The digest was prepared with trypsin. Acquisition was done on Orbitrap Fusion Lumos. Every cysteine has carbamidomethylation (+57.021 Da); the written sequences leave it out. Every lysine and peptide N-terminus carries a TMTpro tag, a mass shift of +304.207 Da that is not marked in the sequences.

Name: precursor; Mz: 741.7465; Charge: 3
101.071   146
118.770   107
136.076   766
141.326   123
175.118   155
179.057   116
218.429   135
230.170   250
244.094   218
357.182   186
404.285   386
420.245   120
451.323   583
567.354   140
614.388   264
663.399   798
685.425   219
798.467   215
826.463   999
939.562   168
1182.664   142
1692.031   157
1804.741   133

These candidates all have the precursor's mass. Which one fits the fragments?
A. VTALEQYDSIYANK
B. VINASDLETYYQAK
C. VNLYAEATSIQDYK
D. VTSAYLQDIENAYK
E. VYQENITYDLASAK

(D)
b and y ions matched in the spectrum: 2 for A, 2 for B, 3 for C, 7 for D and 3 for E.

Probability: 0.99
Peak labels: 451.323 y1 | 614.388 y2 | 685.425 y3 | 404.285 b1 | 663.399 b4 | 826.463 b5 | 939.562 b6 | 244.094 int(QD) | 357.182 int(LQD) | 101.071 imm Q | 136.076 imm Y